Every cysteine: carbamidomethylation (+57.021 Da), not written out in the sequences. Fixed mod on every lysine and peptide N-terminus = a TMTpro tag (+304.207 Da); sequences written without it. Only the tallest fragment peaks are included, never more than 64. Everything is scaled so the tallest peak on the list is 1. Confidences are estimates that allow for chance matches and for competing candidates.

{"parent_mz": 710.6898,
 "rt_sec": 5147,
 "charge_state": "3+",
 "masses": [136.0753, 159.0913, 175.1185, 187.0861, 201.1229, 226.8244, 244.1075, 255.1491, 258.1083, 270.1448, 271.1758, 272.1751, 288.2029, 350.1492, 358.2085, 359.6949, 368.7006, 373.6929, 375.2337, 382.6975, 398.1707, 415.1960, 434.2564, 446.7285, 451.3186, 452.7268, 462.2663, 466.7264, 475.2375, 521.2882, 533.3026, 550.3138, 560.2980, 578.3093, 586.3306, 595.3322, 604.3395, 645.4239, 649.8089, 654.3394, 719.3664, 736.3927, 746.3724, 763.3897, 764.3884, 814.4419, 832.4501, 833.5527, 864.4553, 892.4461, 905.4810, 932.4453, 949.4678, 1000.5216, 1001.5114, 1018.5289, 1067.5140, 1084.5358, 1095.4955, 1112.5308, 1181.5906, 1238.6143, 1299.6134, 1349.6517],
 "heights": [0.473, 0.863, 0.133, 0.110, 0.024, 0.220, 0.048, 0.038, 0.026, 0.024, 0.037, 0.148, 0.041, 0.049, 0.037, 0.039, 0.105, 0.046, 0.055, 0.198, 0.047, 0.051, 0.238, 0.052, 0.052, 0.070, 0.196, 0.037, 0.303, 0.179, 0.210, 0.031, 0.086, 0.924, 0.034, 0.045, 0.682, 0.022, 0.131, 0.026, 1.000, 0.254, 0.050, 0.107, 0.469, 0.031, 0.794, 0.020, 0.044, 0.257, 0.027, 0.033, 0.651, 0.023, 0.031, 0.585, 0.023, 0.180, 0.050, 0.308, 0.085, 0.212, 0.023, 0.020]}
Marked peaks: y(1) +R (175.12), y(2) +L (288.20), y(3) +S (375.23), y(4) +S (462.27), y(5) +A (533.30), y(6) +A (604.34), y(7) +D (719.37), y(8) +I (832.45), y(9) +W (1018.53), y(10) +Y (1181.59), y(11) +G (1238.61), b(1) +E (434.26), b(2) +S (521.29), b(3) +G (578.31), b(4) +W (764.39), b(5) +Q (892.45), b(6) +G (949.47), b(7) +Y (1112.53), y(2)-NH3 (271.18), y(3)-NH3 (358.21), y(6)-H2O (586.33), y(8)-H2O (814.44), y(9)-H2O (1000.52), y(9)-NH3 (1001.51), y(12)-NH3 (1349.65), b(3)-H2O (560.30), b(4)-H2O (746.37), b(6)-NH3 (932.45), b(7)-NH3 (1095.50), a(3) (550.31), a(4) (736.39), a(5) (864.46), a(7) (1084.54), SL internal (201.12), GW internal (244.11), DAA internal (258.11), YW internal (350.15), WID internal (415.20), imm. Y (136.08), imm. W (159.09)
Top hit: ESGWQGYWIDAASSLR
Chance of being right: 0.99
Mods: only the fixed ones | Intensity explained: 83% | Bond coverage: 15 of 15 | Stretches of unproven order: none

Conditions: The protease here was trypsin. What were the spectra measured on? Orbitrap Fusion Lumos.